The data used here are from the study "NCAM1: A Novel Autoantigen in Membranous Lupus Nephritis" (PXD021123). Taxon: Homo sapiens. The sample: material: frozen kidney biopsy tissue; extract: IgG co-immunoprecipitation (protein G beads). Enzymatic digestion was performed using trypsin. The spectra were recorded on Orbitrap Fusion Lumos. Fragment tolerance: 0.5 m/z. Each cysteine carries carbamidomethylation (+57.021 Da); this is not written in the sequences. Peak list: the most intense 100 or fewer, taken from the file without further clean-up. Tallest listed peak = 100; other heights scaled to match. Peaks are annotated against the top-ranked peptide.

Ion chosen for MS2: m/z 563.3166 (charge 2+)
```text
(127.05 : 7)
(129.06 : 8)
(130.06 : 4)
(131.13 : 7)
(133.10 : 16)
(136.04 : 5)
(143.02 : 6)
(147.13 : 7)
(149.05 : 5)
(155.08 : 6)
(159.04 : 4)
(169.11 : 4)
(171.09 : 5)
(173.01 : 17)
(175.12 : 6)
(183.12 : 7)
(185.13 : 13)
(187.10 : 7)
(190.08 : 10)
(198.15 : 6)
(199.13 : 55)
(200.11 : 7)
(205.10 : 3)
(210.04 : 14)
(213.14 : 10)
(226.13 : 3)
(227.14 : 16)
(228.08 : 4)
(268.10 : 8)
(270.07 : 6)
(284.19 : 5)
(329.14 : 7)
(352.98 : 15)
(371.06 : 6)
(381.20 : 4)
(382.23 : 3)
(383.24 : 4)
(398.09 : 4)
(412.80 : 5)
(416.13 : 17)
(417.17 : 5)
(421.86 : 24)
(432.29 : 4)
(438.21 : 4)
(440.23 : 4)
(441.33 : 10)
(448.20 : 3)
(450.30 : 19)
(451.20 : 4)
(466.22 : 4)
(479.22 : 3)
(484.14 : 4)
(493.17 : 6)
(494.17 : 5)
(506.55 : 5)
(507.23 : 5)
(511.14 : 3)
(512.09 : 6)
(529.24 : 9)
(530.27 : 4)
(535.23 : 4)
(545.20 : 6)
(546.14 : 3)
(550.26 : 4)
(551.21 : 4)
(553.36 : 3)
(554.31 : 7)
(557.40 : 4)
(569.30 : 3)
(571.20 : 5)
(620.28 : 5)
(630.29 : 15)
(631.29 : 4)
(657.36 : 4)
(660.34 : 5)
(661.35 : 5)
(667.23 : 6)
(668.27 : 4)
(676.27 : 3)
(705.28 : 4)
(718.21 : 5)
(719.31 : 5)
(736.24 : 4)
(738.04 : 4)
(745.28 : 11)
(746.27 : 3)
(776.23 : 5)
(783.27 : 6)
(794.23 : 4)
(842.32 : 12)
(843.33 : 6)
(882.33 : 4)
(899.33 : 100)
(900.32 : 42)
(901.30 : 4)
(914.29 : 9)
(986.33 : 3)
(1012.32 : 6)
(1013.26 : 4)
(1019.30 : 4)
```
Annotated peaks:
- y1, 175.12
- y3, 329.14
- y4, 416.13
- y5, 529.24
- y6, 630.29
- y7, 745.28
- y8, 842.32
- y8++, 421.86
- y9, 899.33
- y9++, 450.30
- b2, 227.14
- b3, 284.19
- b4, 381.20
- y4-H2O, 398.09
- y9-NH3, 882.33
- y9-H2O++, 441.33
- b2-NH3, 210.04
- a2, 199.13
- y4 13C, 417.17
- y5 13C, 530.27
- y6 13C, 631.29
- y7 13C, 746.27
- y8 13C, 843.33
- y9 13C, 900.32
Proposed peptides: {"IIGPDTISGPR": 0.99}
Monoisotopic mass: 1124.6190 Da
Precursor error: -0.3 ppm
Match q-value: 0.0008
Source protein: Extracellular matrix organizing protein FRAS1 (FRAS1, Q86XX4)
Organism: Homo sapiens
Observed mass: 1124.619 Da
Cleavage: one end was not made by the enzyme